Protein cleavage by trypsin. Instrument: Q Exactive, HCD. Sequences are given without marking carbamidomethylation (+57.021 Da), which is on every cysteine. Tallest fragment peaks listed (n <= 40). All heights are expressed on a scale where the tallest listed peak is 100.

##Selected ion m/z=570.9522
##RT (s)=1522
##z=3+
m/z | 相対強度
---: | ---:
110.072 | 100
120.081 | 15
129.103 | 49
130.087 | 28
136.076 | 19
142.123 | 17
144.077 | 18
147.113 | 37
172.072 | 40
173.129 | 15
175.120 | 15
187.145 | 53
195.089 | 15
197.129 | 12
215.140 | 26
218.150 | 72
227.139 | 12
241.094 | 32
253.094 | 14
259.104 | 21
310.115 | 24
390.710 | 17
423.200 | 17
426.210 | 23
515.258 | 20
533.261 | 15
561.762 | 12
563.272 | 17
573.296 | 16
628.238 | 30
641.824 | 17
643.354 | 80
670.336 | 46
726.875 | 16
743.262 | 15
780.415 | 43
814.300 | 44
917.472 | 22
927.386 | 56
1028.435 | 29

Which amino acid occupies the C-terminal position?
Lysine (K)

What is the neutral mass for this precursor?
1709.835 Da, i.e. (m/z − 1.00728) × 3.

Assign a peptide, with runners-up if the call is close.
NGSLGHDIHHPRGDAK
Confidence: very high, 99%

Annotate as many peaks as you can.
imm(H) (110.072); y6 (643.354); y2 (218.150); y1-H2O (129.103); y12²⁺ (670.336); y7 (780.415); b2 (172.072); y1 (147.113); b3-H2O (241.094); y1-NH3 (130.087); internal GHD (310.115); internal PRGD (426.210); y8 (917.472); b3 (259.104); a2 (144.077); y11²⁺ (641.824); internal LGHD (423.200); y7²⁺ (390.710); y13²⁺ (726.875); y10²⁺ (573.296); internal GH (195.089); internal HD (253.094)

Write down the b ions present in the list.
b2 and b3.

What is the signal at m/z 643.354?
m/z 643.354 is due to y6, that is, the last 6 residues (PRGDAK), charge 1+.